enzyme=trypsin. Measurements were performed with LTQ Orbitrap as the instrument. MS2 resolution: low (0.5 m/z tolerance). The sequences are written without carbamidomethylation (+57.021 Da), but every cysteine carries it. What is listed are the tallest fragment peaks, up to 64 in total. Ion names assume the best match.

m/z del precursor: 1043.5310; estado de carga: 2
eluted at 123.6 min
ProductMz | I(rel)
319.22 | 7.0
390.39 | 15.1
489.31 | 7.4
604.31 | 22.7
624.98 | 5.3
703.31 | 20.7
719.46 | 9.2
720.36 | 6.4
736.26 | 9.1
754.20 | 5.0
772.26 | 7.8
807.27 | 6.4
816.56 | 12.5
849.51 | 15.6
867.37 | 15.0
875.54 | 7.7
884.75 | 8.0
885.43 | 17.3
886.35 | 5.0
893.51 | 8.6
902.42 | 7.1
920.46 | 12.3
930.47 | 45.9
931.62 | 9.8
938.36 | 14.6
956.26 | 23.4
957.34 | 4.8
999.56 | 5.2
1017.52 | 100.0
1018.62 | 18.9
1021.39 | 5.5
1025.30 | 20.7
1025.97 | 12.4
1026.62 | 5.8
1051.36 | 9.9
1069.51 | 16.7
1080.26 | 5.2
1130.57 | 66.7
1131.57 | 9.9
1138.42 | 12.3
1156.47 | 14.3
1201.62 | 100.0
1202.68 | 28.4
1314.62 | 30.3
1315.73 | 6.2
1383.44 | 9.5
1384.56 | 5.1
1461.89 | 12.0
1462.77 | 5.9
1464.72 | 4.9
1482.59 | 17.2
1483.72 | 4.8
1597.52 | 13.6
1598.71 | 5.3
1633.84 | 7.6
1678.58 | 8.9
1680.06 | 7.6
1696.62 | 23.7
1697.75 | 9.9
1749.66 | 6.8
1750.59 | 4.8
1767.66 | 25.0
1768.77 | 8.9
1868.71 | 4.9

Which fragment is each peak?
- y3, 319.22
- y4, 390.39
- y5, 489.31
- y6, 604.31
- b6, 624.98
- y7, 703.31
- b7-H2O, 754.20
- b7, 772.26
- y8, 816.56
- b8-H2O, 867.37
- b8, 885.43
- b8 M+1, 886.35
- y9, 930.47
- y9 M+1, 931.62
- b9-H2O, 938.36
- b9, 956.26
- b9 M+1, 957.34
- y10-H2O, 999.56
- y10, 1017.52
- y10 M+1, 1018.62
- b10-H2O, 1051.36
- b10, 1069.51
- y11, 1130.57
- y11 M+1, 1131.57
- b11-H2O, 1138.42
- b11, 1156.47
- y12, 1201.62
- y12 M+1, 1202.68
- y13, 1314.62
- y13 M+1, 1315.73
- b13, 1383.44
- b13 M+1, 1384.56
- y14, 1461.89
- y14 M+1, 1462.77
- b14-H2O, 1464.72
- b14, 1482.59
- b14 M+1, 1483.72
- b15, 1597.52
- b15 M+1, 1598.71
- y16, 1633.84
- b16-H2O, 1678.58
- b16, 1696.62
- b16 M+1, 1697.75
- b17-H2O, 1749.66
- b17-H2O M+1, 1750.59
- b17, 1767.66
- b17 M+1, 1768.77
- b18, 1868.71

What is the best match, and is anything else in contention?
MSSFGDFIALSNIVDVATAK
Conf.: 0.99

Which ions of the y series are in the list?
y3, y4, y5, y6, y7, y8, y9, y10, y11, y12, y13, y14 and y16.

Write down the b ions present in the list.
b6, b7, b8, b9, b10, b11, b13, b14, b15, b16, b17 and b18.

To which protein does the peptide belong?
Bifunctional purine biosynthesis protein ADE16 (ADE16, P54113), residues 311 to 330.

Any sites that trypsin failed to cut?
No site was missed.